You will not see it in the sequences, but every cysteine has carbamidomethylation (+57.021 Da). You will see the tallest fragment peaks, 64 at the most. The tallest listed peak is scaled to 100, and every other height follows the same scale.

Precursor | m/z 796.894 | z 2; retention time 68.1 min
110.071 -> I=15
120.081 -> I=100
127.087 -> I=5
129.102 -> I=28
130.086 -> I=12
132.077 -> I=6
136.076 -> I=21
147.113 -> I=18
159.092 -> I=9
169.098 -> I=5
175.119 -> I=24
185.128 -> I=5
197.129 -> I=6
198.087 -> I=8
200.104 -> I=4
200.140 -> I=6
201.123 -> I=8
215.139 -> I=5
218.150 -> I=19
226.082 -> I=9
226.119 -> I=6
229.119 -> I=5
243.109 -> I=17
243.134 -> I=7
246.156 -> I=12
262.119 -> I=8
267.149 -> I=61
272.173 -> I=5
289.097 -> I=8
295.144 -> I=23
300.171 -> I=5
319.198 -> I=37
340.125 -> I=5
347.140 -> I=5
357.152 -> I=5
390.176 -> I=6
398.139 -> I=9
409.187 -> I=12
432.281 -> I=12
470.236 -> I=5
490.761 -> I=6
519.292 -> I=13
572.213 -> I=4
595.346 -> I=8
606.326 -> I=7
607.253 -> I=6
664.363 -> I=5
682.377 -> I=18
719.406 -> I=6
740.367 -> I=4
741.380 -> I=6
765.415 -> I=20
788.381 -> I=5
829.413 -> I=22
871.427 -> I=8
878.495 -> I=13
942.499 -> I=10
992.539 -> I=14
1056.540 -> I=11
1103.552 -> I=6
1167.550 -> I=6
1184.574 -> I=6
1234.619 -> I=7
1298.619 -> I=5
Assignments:
* 147.113 = y1 +K
* 218.150 = y2 +A
* 319.198 = y3 +T
* 432.281 = y4 +I
* 595.346 = y5 +Y
* 682.377 = y6 +S
* 829.413 = y7 +M[+15.9949]
* 942.499 = y8 +I
* 1056.540 = y9 +N
* 295.144 = b2 +FF
* 409.187 = b3 +N
* 129.102 = y1-H2O
* 130.086 = y1-NH3
* 200.140 = y2-H2O
* 201.123 = y2-NH3
* 664.363 = y6-H2O
* 765.415 = y7-CH4SO
* 878.495 = y8-CH4SO
* 992.539 = y9-CH4SO
* 267.149 = a2
* 788.381 = precursor-NH3^2+
* 197.129 = int(IT-H2O)
* 215.139 = int(IT)
* 243.109 = int(NQ)
* 262.119 = int(FN)
* 357.152 = int(NQN)
* 390.176 = int(FNQ)
* 398.139 = int(M[+15.9949]SY)
* 470.236 = int(NQNI)
* 120.081 = Imm-F
* 136.076 = Imm-Y
Ranking:
1. FFNQNIM[+15.9949]SYITAK (99%)
Modified residues: oxidation on M7 | Elemental formula: C73H109N17O21S | Calculated mass: 1591.7705 Da | Backbone bonds with an ion: 11 of 12 | Taxon: Homo sapiens | Residues the ladder does not order: none

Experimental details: Origin (species): Homo sapiens. Recorded for this sample: clinical group: histologically normal; time: adult; material: B cells; extract: SDS-PAGE gel protein fractionation; method: gel fractionation, LTQ Orbitrap Elite; fraction: 07. The sample was digested using trypsin. Spectra were acquired by HCD fragmentation.